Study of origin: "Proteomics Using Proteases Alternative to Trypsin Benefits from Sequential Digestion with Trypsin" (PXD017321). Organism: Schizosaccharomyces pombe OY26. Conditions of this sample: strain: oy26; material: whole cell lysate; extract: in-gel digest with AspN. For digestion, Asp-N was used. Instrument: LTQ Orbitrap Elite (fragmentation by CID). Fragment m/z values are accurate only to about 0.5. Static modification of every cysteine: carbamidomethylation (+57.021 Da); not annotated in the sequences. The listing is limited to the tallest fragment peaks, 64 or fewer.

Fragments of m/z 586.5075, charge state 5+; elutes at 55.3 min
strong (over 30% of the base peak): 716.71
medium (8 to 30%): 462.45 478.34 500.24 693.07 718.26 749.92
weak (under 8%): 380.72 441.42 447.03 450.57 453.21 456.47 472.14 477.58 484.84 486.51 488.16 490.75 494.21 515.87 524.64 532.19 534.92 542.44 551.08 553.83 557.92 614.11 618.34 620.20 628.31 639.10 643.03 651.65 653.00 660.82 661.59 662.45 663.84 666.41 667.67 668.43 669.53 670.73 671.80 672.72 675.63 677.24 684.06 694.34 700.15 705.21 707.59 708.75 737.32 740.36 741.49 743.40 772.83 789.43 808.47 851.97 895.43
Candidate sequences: {"GRM[+15.9949]HSKGKGIASSALPYVRSPPAWCKA": "probable, 90%"}
Modifications: oxidation on M3; Formula: C128H206N40O35S2; Calculated monoisotopic mass: 2927.5011 Da; Precursor mass error: +0.0 ppm; Matched intensity: 49%; Bonds covered: 3 of 26; Taxon: Schizosaccharomyces pombe; Precursor neutral mass: 2927.501 Da; Order taken from the database: G1-G9, I10-A14, P16-A27
Interpreted peaks: 716.71 y_12^2+, 478.34 b_9^2+, 693.07 b_14^2+, 462.45 b_14^3+, 500.24 b_15^3+